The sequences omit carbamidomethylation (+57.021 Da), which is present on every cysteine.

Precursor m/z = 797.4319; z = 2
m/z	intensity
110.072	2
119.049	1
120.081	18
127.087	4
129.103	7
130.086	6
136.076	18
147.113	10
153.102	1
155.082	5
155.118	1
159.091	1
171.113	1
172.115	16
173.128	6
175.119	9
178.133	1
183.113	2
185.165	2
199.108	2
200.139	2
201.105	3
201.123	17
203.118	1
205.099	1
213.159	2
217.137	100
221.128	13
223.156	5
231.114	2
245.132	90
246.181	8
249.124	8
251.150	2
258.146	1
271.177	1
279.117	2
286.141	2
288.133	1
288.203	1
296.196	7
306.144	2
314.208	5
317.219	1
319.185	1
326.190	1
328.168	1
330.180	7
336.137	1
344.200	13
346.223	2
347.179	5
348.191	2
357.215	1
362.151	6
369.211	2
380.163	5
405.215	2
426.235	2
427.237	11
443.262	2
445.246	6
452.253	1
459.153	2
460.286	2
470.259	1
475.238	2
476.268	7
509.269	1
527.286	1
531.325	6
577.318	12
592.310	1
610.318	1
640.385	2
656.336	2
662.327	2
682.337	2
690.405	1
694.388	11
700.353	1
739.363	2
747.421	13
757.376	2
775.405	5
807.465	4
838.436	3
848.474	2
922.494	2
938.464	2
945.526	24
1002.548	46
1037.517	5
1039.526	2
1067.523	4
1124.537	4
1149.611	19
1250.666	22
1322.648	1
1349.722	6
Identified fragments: 120.08 -> imm. F; 127.09 -> int GP-CO; 129.10 -> y1-H2O; 130.09 -> y1-NH3; 147.11 -> y1; 155.08 -> int GP; 171.11 -> int GL; 173.13 -> int VT-CO; 183.11 -> int VT-H2O; 185.17 -> int LV-CO; 199.11 -> int PT; 201.12 -> int VT; 205.10 -> int FG; 213.16 -> int LV; 217.14 -> a2; 221.13 -> int TF-CO; 231.11 -> int TF-H2O; 245.13 -> b2; 246.18 -> y2; 249.12 -> int TF; 288.13 -> int TFG-H2O; 296.20 -> int LVT-H2O; 306.14 -> int TFG; 314.21 -> int LVT; 326.19 -> b3-H2O; 330.18 -> int VTF-H2O; 344.20 -> b3; 348.19 -> int VTF; 357.22 -> y3-H2O; 369.21 -> int PTGL; 405.22 -> int VTFG; 427.24 -> b4-H2O; 445.25 -> b4; 470.26 -> int PTGLT; 476.27 -> y4; 577.32 -> y5; 592.31 -> b5; 690.41 -> y6; 747.42 -> y7; 848.47 -> y8; 945.53 -> y9; 1002.55 -> y10; 1149.61 -> y11; 1250.67 -> y12; 1349.72 -> y13
Best candidate: MLVTFGPTGLTTEVK [99%]
Precursor error: +0.5 ppm | Bonds covered: 12 of 14 | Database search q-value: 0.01 | From protein: Elongation factor 1-alpha (L7YGV0) | Position in protein: 264-278 | Observed mass: 1592.849 Da | Peptide ends: one end was not made by the enzyme | Residues the ladder does not order: M1-L2, T12-E13

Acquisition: Digested with trypsin. The measurements were made on Q Exactive.